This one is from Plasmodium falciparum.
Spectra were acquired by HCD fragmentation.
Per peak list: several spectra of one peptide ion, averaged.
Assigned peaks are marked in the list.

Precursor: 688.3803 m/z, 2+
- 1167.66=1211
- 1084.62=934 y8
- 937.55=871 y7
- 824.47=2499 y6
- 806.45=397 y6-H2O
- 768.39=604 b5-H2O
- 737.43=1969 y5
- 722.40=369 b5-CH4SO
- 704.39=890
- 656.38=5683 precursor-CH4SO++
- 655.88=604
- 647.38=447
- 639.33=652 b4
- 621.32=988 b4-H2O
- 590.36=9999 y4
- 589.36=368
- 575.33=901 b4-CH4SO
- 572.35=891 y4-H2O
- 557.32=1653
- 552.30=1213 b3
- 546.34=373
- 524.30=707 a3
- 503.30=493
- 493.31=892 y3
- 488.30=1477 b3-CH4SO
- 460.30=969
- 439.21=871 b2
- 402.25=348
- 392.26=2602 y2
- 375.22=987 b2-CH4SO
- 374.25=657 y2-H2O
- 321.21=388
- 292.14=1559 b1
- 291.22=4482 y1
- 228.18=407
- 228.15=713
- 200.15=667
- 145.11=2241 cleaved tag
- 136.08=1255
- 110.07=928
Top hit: [iTRAQ4plex]-M[Oxidation]FLSFPTTK[iTRAQ4plex] [high, 99%]
Chemical formula: C59[13C]6H102N12[15N]2O16S; Cleavages seen: 8 of 8